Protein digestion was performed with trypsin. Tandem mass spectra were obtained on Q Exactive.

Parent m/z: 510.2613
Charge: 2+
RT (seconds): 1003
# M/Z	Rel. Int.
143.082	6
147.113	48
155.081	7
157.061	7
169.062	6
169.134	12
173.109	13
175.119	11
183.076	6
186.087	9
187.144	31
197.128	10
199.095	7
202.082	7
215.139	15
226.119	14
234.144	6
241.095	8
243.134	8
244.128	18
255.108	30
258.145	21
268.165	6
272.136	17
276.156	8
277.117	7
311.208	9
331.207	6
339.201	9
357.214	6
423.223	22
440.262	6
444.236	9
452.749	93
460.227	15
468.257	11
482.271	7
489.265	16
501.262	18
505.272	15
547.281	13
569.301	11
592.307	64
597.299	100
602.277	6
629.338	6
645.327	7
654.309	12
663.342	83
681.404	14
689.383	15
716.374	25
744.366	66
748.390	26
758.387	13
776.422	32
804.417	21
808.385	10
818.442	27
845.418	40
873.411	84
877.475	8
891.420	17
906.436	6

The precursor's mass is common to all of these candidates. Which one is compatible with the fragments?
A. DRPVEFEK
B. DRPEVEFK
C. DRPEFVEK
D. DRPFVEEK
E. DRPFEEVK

A. How many b and y ions match? 10 for A, 7 for B, 7 for C, 7 for D and 5 for E.

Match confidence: firm
Assigned peaks: 147.113 y1, 169.134 int PV-CO, 197.128 int PV, 226.119 b4-NH3 2+, 255.108 b2-NH3, 258.145 y2-H2O, 272.136 b2, 276.156 y2, 277.117 int EF, 423.223 y3, 440.262 a4, 444.236 y7-NH3 2+, 452.749 y7 2+, 468.257 b4, 482.271 int RPVE, 501.262 precursor-H2O 2+, 569.301 a5, 597.299 b5, 716.374 a6, 744.366 b6, 748.390 y6, 845.418 a7, 873.411 b7